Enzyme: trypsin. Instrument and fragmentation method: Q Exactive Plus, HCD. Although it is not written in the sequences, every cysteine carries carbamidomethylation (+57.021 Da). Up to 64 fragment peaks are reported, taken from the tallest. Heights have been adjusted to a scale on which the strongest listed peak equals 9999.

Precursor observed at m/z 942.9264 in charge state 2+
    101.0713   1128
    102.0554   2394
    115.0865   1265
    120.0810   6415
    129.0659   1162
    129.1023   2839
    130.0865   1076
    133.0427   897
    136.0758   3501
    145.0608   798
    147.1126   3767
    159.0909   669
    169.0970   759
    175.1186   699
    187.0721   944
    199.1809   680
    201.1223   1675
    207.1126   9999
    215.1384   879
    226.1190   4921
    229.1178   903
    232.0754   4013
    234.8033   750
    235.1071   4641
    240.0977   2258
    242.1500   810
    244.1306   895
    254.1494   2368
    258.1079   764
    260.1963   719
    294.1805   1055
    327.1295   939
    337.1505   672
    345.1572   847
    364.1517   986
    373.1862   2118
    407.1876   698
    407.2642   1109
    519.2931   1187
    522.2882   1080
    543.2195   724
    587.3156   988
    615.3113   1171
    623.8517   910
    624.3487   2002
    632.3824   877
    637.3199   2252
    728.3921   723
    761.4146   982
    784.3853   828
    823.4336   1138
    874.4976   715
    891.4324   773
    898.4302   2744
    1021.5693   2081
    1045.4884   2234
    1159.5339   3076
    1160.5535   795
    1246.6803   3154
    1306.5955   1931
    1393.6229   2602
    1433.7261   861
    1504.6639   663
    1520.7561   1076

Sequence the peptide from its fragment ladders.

The precursor ion at m/z 942.9264 carries charge 2+, so its neutral mass is 1883.838 Da.

y ladder, starting at 19.018 for water plus a proton, read from the C-terminus:
y1 147.1126: +128.0948 = K
y2 294.1805: +147.0679 = F
y3 407.2642: +113.0837 = L/I
y4 522.2882: +115.0240 = D
y5 637.3199: +115.0317 = D
y6 784.3853: +147.0654 = F
y7 898.4302: +114.0449 = N
y8 1045.4884: +147.0582 = F
y9 1159.5339: +114.0455 = N
y10 1306.5955: +147.0616 = F
y11 1393.6229: +87.0274 = S
MH+ minus the last y ion: 491.22 = unidentified residues

The b series is read from the N-terminus and starts from a proton (1.007):
b2 235.1071: +234.0998 = a gap (could be A + Y, or F + S, or H + P, in either order)
b3 364.1517: +129.0446 = E

Joining the ladders at b 364.1517 and y 1393.6229: 128.08 = Q

That gives [234.0998]EQSFNFNFDDLFK; these steps do not settle the rest. L = Leu or Ile.

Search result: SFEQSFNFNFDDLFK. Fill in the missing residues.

- SF: calculated 234.100, observed 234.0998
Calculated mass 1883.837 Da; observed 1883.838 Da.

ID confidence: 0.99
Ion assignments: 207.1126 a_2, 120.0810 imm F, 235.1071 b_2, 147.1126 y_1, 1159.5339 y_9, 129.1023 y_1-H2O, 898.4302 y_7, 1393.6229 y_11, 102.0554 imm E, 240.0977 int. EQ-H2O, 637.3199 y_5, 1045.4884 y_8, 1306.5955 y_10, 201.1223 int. DL-CO, 101.0713 imm Q, 407.2642 y_3, 522.2882 y_4, 130.0865 y_1-NH3, 294.1805 y_2, 364.1517 b_3, 229.1178 int. DL, 784.3853 y_6, 258.1079 int. EQ, 1504.6639 y_12-NH3